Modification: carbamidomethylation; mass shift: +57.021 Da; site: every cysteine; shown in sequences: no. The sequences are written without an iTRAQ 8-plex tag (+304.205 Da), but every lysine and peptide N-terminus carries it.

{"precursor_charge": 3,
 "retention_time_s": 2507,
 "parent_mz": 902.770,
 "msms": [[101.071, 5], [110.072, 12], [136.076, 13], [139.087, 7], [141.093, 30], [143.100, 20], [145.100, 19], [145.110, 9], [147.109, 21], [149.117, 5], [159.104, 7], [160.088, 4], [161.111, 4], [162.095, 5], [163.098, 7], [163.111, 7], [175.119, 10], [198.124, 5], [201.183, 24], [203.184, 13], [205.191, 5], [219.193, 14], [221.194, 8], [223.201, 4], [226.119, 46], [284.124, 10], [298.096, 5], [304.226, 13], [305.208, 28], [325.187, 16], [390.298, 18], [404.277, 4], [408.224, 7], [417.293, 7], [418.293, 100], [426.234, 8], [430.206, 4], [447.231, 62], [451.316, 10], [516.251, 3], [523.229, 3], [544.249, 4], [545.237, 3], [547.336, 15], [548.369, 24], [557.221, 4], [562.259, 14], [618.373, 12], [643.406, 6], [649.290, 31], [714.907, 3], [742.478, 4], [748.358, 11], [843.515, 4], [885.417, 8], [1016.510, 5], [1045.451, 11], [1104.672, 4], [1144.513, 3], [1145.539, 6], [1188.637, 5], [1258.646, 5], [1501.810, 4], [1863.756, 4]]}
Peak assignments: 175.119 [y1], 160.088 [y3²⁺], 447.231 [y5], 562.259 [y6], 649.290 [y7], 748.358 [y8], 885.417 [y9], 1045.451 [y10], 523.229 [y10²⁺], 1144.513 [y11], 418.293 [b1], 643.406 [b3], 742.478 [b4], 843.515 [b5], 430.206 [y5-NH3], 544.249 [y6-H2O], 545.237 [y6-NH3], 390.298 [a1], 198.124 [PQ-CO internal], 226.119 [PQ internal], 284.124 [PAD internal], 298.096 [CH internal], 325.187 [PQV internal], 426.234 [PQVT internal], 557.221 [PADSGE internal], 101.071 [imm Q], 110.072 [imm H], 136.076 [imm Y]
Best candidate: IPQVTPADSGEYVCHVSN(+0.98)GAGSR
Reliability: high
Formula: C107[13C]7H180N33[15N]O40S | Bond coverage: 13 of 22 | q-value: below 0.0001 | Organism: Homo sapiens | Observed mass: 2705.288 Da

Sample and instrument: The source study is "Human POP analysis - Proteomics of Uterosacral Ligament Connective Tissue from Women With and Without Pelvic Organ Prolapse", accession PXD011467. Origin (species): Homo sapiens. Sample conditions: material: uterosacral ligament connective tissue. Digestion of the proteins employed trypsin. Instrument of acquisition: Q Exactive.